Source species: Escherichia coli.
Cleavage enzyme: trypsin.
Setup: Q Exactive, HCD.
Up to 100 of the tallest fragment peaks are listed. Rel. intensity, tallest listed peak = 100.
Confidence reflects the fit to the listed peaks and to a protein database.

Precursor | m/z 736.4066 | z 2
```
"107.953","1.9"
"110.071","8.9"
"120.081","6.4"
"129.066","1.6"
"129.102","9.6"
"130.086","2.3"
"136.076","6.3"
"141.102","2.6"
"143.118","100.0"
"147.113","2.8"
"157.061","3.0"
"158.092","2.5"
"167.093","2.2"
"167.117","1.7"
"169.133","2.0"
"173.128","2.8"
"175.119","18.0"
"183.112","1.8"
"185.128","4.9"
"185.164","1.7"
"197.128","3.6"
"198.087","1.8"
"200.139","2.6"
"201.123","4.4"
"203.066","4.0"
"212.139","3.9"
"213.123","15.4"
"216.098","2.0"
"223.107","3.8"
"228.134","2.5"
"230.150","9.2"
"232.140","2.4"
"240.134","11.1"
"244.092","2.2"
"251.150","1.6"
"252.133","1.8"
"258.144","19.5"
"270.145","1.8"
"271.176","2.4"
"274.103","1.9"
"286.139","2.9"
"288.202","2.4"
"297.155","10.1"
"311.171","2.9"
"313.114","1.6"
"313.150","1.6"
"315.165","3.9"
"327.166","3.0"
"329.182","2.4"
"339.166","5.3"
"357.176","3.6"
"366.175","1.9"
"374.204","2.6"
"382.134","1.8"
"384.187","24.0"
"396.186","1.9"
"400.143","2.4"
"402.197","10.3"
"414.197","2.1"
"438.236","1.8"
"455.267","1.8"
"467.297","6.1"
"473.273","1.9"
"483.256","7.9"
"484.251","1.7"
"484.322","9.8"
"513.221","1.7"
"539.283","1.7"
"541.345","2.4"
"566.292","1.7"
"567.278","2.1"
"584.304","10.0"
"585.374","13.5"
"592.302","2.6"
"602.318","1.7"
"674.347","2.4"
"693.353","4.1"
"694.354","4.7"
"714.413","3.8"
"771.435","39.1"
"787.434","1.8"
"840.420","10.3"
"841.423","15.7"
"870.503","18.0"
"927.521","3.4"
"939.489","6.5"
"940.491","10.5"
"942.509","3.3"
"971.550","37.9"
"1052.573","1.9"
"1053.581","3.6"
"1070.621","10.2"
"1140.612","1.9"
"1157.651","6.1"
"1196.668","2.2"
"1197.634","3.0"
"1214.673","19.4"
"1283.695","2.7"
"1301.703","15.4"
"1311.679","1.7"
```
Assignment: (cam)-LSGSVTVGETPVIR
Posterior probability: 80%
Runners-up: none
Measured neutral mass: 1470.799 Da
Matched peaks:
- 143.118: a1
- 158.092: y1-NH3
- 169.133: internal PV-CO
- 173.128: internal VT-CO
- 175.119: y1
- 183.112: internal VT-H2O
- 197.128: internal PV
- 201.123: internal VT
- 230.150: a2
- 240.134: b2-H2O
- 258.144: b2
- 271.176: y2-NH3
- 286.139: internal VGE
- 288.202: y2
- 297.155: b3-H2O
- 315.165: b3
- 374.204: a4
- 384.187: b4-H2O
- 402.197: b4
- 467.297: y4-NH3
- 483.256: b5-H2O
- 484.322: y4
- 584.304: b6-H2O
- 585.374: y5
- 602.318: b6
- 714.413: y6
- 771.435: y7
- 870.503: y8
- 971.550: y9
- 1070.621: y10
- 1157.651: y11
- 1196.668: y12-H2O
- 1214.673: y12
- 1283.695: y13-H2O
- 1301.703: y13